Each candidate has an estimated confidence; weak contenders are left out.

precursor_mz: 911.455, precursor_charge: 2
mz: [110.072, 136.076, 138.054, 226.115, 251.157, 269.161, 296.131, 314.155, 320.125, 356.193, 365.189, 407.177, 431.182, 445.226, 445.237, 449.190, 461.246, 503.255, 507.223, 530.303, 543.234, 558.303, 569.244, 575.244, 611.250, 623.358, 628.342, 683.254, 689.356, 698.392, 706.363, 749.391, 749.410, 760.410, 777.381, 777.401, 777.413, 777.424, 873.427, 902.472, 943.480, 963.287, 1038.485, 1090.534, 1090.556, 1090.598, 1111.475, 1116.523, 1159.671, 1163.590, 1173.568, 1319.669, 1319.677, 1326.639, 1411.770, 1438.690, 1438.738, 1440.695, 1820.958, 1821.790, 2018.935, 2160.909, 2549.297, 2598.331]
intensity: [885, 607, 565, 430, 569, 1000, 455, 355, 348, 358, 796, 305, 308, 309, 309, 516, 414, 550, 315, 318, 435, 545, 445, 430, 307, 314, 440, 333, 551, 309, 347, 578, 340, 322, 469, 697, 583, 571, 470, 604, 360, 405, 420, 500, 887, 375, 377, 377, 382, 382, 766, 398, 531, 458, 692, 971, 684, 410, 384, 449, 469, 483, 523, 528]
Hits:
- [-17.0265]-QPRPLMAPSETQFSHL: 0.90
Formula: C81H124N22O24S
Calculated monoisotopic mass: 1820.8880 Da
Cleavages seen: 7 of 15
Organism: Homo sapiens
Observed mass: 1820.895 Da
Order not shown by the fragments: Q1-R3, P4-M6, P8-E10, T11-Q12, H15-L16
Peak identities: 269.16 is y2; 356.19 is y3; 503.26 is y4; 1116.52 is y10; 365.19 is b3; 706.36 is b6; 777.41 is b7; 1090.53 is b10; 777.38 is b14 2+; 1440.70 is y13-NH3; 445.23 is b4-NH3; 558.30 is b5-NH3; 689.36 is b6-NH3; 943.48 is b9-H2O; 1173.57 is b11-H2O; 749.41 is a7; 110.07 is immonium H

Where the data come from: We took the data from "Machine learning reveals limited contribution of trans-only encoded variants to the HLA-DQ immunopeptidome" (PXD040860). Sample: Homo sapiens. Sample details: run type: fraction series; strain: IHW09013; material: HLA-homozygous B lymphoblastoid cells; medium: RPMI with 15% fetal bovine serum and sodium pyruvate; extract: HLA-DQ-bound peptides (SPVL3 antibody affinity eluate); fraction: RP-HPLC fraction 23. Protease: none. For these measurements the instrument was TripleTOF 5600.